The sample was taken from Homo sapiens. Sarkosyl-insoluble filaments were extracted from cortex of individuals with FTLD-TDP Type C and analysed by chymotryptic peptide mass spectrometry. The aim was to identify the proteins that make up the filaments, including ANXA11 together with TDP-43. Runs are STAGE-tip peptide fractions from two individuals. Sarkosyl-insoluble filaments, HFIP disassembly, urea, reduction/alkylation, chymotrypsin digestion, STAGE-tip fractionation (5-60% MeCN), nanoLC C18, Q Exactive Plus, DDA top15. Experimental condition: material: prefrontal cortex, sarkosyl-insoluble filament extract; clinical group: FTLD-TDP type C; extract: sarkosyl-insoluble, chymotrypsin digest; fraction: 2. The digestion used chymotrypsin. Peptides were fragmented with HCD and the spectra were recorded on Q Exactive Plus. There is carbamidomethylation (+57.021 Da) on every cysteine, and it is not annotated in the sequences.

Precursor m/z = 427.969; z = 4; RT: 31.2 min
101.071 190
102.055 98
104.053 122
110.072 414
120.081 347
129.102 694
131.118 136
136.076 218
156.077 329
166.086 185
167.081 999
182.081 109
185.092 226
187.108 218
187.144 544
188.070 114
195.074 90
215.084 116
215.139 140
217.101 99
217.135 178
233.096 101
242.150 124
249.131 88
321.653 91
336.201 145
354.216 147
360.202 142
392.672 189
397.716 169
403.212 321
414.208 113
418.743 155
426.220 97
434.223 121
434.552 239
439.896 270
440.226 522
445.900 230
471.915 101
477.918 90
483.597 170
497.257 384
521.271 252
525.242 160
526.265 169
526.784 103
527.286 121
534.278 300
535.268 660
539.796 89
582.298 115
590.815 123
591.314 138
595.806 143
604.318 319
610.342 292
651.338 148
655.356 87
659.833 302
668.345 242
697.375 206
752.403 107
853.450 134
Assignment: EMLQERQPSLARNH
Estimated probability: 99%
Chemical formula: C70H117N25O23S; Monoisotopic mass: 1707.8475 Da; Matched intensity: 33%; From protein: E3 ubiquitin-protein ligase HECW1 (HECW1, Q76N89); Protein's organism: Homo sapiens; Neutral mass: 1707.847 Da
Identified fragments:
101.071 190 Imm-Q
102.055 98 a1+
104.053 122 Imm-M
110.072 414 Imm-H
120.081 347 ?
129.102 694 ?
131.118 136 ?
136.076 218 ?
156.077 329 y1+
166.086 185 ?
167.081 999 ?
182.081 109 ?
185.092 226 ?
187.108 218 ?
187.144 544 ?
188.070 114 ?
195.074 90 ?
215.084 116 ?
215.139 140 ?
217.101 99 ?
217.135 178 ?
233.096 101 a2+
242.150 124 ?
249.131 88 y4++
321.653 91 ?
336.201 145 ?
354.216 147 ?
360.202 142 y9+++
392.672 189 ?
397.716 169 y7++
403.212 321 y10+++
414.208 113 QER internal
418.743 155 ?
426.220 97 y3+
434.223 121 ?
434.552 239 ?
439.896 270 ?
440.226 522 ?
445.900 230 y11+++
471.915 101 ?
477.918 90 ?
483.597 170 y12+++
497.257 384 y4+
521.271 252 ?
525.242 160 ?
526.265 169 ?
526.784 103 ?
527.286 121 ?
534.278 300 ?
535.268 660 ?
539.796 89 y9++
582.298 115 ?
590.815 123 ?
591.314 138 ?
595.806 143 y10-NH3++
604.318 319 y10++
610.342 292 y5+
651.338 148 ?
655.356 87 ?
659.833 302 y11-NH3++
668.345 242 y11++
697.375 206 y6+
752.403 107 ?
853.450 134 ?